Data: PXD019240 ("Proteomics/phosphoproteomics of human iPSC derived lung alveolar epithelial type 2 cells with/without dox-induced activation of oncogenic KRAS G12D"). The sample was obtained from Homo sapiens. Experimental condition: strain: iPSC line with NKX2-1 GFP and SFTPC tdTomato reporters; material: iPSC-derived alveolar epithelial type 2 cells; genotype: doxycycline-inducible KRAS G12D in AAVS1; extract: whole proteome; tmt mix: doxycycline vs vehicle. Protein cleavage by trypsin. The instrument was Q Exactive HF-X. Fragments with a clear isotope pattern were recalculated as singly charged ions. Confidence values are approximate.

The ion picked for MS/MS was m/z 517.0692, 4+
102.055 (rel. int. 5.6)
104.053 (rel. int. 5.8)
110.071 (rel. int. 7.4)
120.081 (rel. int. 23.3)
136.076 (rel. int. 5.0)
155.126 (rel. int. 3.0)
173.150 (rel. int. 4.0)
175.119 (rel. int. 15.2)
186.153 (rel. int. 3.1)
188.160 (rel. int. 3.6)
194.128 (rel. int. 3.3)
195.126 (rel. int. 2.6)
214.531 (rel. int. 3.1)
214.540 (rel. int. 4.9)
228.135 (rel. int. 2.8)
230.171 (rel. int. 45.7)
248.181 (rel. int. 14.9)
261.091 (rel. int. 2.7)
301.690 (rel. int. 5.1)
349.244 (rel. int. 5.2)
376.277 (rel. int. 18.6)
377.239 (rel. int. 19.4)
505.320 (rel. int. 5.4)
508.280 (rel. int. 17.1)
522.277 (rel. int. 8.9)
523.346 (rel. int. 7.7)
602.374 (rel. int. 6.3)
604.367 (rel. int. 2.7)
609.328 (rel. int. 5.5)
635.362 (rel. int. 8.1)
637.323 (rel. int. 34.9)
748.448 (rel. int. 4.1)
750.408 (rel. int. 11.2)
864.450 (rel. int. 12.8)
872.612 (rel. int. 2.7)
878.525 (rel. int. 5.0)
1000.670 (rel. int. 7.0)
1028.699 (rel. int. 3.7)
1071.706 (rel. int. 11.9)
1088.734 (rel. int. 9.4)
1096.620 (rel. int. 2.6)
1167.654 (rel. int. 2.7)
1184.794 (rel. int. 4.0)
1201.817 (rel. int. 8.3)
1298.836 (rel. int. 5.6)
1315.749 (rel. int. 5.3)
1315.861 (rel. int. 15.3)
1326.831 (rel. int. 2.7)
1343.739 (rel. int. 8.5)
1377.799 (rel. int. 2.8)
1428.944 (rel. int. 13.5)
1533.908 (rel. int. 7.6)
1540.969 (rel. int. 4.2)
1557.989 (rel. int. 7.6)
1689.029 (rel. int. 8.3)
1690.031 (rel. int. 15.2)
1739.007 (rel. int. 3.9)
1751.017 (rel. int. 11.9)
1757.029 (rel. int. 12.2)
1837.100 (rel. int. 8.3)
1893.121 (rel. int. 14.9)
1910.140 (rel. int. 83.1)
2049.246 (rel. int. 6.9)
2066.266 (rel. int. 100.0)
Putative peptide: [+229.1629]-FMELNLAQK[+229.1629]K[+229.1629]R (confident)
Molecular formula: C85[13C]12H164N21[15N]3O22S
Mass error: -0.5 ppm
Protein: Prefoldin subunit 3 (VBP1, P61758)
Position in protein: 62-72
Observed mass: 2064.248 Da
Stretches of unproven order: A7-K10
Peak assignments: 102.055 (E immonium), 104.053 (M immonium), 120.081 (F immonium), 175.119 (y1), 230.171 (intact tag), 349.244 (a1), 377.239 (b1), 508.280 (b2), 609.328 (a3), 637.323 (b3), 750.408 (b4), 864.450 (b5), 872.612 (y3-NH3), 1000.670 (y4-NH3), 1071.706 (y5-NH3), 1088.734 (y5), 1184.794 (y6-NH3), 1201.817 (y6), 1298.836 (y7-NH3), 1315.861 (y7), 1428.944 (y8), 1540.969 (y9-NH3), 1557.989 (y9), 1689.029 (y10), 1690.031 (y10 isotope)